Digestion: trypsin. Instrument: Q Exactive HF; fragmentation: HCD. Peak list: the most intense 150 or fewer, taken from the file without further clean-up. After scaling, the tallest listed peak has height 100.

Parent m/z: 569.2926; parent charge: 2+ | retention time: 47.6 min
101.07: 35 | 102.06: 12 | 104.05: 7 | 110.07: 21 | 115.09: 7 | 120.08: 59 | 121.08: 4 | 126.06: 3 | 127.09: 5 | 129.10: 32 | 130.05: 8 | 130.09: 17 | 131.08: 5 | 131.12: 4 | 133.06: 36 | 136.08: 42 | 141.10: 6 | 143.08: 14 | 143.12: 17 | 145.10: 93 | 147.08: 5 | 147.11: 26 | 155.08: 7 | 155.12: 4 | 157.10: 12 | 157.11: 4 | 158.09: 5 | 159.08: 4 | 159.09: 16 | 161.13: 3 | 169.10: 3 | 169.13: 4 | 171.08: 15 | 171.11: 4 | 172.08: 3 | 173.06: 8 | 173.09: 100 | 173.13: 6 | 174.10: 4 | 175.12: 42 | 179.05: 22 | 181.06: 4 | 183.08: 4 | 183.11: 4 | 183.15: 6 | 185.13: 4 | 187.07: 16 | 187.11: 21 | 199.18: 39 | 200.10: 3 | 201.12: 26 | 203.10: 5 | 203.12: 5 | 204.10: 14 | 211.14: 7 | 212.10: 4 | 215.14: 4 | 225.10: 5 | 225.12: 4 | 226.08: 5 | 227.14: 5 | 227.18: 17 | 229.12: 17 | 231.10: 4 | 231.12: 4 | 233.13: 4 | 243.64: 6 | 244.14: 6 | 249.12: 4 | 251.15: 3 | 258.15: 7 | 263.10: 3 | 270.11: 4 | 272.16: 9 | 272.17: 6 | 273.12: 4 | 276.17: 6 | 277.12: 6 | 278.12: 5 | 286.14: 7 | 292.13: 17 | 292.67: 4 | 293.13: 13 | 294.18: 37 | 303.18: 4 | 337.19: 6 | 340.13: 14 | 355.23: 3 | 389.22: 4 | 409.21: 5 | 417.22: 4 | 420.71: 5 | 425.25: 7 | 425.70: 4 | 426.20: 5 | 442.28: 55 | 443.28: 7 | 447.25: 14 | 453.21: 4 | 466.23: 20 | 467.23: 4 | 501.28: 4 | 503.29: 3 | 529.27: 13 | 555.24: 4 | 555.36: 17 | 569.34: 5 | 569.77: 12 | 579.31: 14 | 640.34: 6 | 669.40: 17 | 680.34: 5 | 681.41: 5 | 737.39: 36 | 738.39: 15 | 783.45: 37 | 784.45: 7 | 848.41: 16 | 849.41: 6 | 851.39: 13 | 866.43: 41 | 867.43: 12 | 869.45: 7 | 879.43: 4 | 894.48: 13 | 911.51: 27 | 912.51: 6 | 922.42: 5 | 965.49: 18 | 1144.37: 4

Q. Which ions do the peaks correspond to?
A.
y1 +K 147.11
y2 +F 294.18
y3 +D 409.21
y4 +G 466.23
y5 +I 579.31
y7 +GT 737.39
y8 +E 866.43
y9 +V 965.49
b2 +TA 173.09
b3 +V 272.16
y1-H2O 129.10
y1-NH3 130.09
y2-H2O 276.17
y8-H2O 848.41
b2-H2O 155.08
a2 145.10
int VEG 286.14
E immonium 102.06
F immonium 120.08
F immonium isotope 121.08
b2 isotope 174.10
y4 isotope 467.23
y7 isotope 738.39
y8-H2O isotope 849.41
y8 isotope 867.43

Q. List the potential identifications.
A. TAVEGTIGDFK, high

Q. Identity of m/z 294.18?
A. The ion y2 gives the peak at m/z 294.18; it corresponds to the last 2 residues (FK), charge 1+.

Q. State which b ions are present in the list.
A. b2 and b3.